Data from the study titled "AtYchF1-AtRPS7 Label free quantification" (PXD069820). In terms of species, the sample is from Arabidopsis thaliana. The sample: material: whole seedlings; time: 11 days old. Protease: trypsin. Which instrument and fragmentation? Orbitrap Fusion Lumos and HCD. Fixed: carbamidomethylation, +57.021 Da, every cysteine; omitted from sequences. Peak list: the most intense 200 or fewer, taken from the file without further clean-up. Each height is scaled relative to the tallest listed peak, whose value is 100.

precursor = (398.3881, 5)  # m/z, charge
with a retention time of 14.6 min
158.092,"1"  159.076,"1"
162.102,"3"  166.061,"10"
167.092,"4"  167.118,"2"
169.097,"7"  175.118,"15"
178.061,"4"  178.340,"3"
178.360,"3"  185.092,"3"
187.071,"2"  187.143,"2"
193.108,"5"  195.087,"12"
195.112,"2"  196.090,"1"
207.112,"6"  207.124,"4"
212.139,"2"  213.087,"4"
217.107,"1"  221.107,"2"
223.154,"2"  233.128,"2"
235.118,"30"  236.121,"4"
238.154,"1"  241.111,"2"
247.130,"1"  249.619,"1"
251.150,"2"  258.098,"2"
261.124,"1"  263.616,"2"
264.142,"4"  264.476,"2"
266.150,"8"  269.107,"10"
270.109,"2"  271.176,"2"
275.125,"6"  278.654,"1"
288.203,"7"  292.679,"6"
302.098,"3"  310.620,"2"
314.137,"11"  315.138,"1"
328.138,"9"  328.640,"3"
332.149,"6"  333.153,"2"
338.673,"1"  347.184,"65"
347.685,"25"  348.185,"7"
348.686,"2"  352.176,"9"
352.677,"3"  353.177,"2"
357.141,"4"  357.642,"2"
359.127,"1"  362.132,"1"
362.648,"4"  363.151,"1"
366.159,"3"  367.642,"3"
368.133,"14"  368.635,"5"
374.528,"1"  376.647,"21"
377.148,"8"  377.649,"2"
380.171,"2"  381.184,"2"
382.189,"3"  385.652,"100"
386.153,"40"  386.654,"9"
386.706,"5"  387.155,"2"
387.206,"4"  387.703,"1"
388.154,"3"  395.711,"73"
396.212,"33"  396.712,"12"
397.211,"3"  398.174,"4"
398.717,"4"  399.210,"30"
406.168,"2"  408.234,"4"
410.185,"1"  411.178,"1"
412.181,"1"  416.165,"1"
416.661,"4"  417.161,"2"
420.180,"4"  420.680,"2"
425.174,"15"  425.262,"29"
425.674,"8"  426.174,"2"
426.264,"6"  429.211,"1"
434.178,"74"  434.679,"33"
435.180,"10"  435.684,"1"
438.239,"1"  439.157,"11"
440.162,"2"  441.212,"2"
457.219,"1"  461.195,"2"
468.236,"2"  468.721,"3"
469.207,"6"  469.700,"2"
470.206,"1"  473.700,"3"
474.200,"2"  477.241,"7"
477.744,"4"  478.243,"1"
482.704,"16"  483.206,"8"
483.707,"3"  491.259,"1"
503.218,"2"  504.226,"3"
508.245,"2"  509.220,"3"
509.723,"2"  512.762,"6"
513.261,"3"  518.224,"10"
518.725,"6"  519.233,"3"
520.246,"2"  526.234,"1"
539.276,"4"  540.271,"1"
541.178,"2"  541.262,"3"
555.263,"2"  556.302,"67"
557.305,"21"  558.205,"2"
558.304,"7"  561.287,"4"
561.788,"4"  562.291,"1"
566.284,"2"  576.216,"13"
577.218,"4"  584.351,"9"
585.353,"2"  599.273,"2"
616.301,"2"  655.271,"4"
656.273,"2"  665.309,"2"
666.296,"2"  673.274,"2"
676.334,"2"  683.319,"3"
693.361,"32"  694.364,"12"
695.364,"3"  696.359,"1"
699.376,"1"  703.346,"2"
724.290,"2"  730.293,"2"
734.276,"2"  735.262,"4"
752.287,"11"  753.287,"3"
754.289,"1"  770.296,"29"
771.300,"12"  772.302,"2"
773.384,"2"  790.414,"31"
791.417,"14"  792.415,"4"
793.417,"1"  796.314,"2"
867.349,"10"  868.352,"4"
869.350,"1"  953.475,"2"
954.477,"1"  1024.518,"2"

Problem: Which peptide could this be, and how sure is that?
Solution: GHHHGEDPPAYPHMHIR, 0.99

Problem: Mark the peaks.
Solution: 158.09 [y1-NH3] | 159.08 [internal-GE-CO] | 167.09 [a2] | 167.12 [internal-PP-CO] | 169.10 [internal-PA] | 175.12 [y1] | 185.09 [internal-DP-CO] | 187.07 [internal-GE] | 195.09 [b2] | 195.11 [internal-PP] | 196.09 [b2 isotope] | 207.12 [internal-PH-CO] | 213.09 [internal-DP] | 223.15 [internal-HI-CO] | 233.13 [internal-YP-CO] | 235.12 [internal-PH] | 236.12 [internal-PH isotope] | 241.11 [internal-HM-CO] | 247.13 [internal-HH-CO] | 251.15 [internal-HI] | 261.12 [internal-YP] | 263.62 [b5^2+] | 264.14 [y6^3+] | 264.48 [y6^3+ isotope] | 266.15 [internal-PPA] | 269.11 [internal-HM] | 270.11 [internal-HM isotope] | 271.18 [y2-NH3] | 275.13 [internal-HH] | 278.65 [y4^2+] | 288.20 [y2] | 302.10 [internal-GED] | 314.14 [b3-H2O] | 315.14 [b3-H2O isotope] | 328.14 [b6^2+] | 328.64 [b6^2+ isotope] | 332.15 [b3] | 333.15 [b3 isotope] | 338.67 [y5-NH3^2+] | 347.18 [y5^2+] | 347.69 [y5^2+ isotope] | 348.19 [y5^2+ 2nd isotope] | 348.69 [y5^2+ 3rd isotope] | 366.16 [internal-PHM] | 374.53 [y9^3+] | 376.65 [b7-H2O^2+] | 377.15 [b7-H2O^2+ isotope] | 377.65 [b7-H2O^2+ 2nd isotope] | 382.19 [internal-MHI] | 385.65 [b7^2+] | 386.15 [b7^2+ isotope] | 386.65 [b7^2+ 2nd isotope] | 387.16 [b7^2+ 3rd isotope] | 395.71 [y6^2+] | 396.21 [y6^2+ isotope] | 396.71 [y6^2+ 2nd isotope] | 397.21 [y6^2+ 3rd isotope] | 406.17 [internal-HMH] | 408.23 [y3-NH3] | 412.18 [internal-HHH] | 425.17 [b8-H2O^2+] | 425.26 [y3] | 425.67 [b8-H2O^2+ isotope] | 426.17 [b8-H2O^2+ 2nd isotope] | 426.26 [y3 isotope] | 429.21 [internal-PPAY] | 434.18 [b8^2+] | 434.68 [b8^2+ isotope] | 435.18 [b8^2+ 2nd isotope] | 435.68 [b8^2+ 3rd isotope] | 439.16 [internal-HGED] | 440.16 [internal-HGED isotope] | 441.21 [a4] | 469.21 [b4] | 473.70 [b9-H2O^2+] | 474.20 [b9-H2O^2+ isotope] | 477.24 [y7^2+] | 477.74 [y7^2+ isotope] | 478.24 [y7^2+ 2nd isotope] | 482.70 [b9^2+] | 483.21 [b9^2+ isotope] | 483.71 [b9^2+ 2nd isotope] | 503.22 [internal-PHMH] | 509.22 [b10-H2O^2+] | 509.72 [b10-H2O^2+ isotope] | 512.76 [y8^2+] | 513.26 [y8^2+ isotope] | 518.22 [b10^2+] | 518.73 [b10^2+ isotope] | 539.28 [y4-NH3] | 556.30 [y4] | 557.31 [y4 isotope] | 558.30 [y4 2nd isotope] | 561.29 [y9^2+] | 561.79 [y9^2+ isotope] | 562.29 [y9^2+ 2nd isotope] | 616.30 [internal-PHMHI] | 655.27 [b6] | 656.27 [b6 isotope] | 676.33 [y5-NH3] | 693.36 [y5] | 694.36 [y5 isotope] | 695.36 [y5 2nd isotope] | 752.29 [b7-H2O] | 753.29 [b7-H2O isotope] | 754.29 [b7-H2O 2nd isotope] | 770.30 [b7] | 771.30 [b7 isotope] | 772.30 [b7 2nd isotope] | 773.38 [y6-NH3] | 790.41 [y6] | 791.42 [y6 isotope] | 792.42 [y6 2nd isotope] | 793.42 [y6 3rd isotope] | 867.35 [b8] | 868.35 [b8 isotope] | 869.35 [b8 2nd isotope] | 953.48 [y7] | 954.48 [y7 isotope] | 1024.52 [y8]

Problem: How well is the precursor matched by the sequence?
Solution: Taking 398.3877 as the calculated m/z, the error equals +1.1 ppm.

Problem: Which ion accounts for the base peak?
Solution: The ion b7^2+ accounts for m/z 385.652: the first 7 residues (GHHHGED), charge 2+.

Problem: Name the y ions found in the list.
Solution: y1, y2, y3, y4, y5, y6, y7, y8 and y9.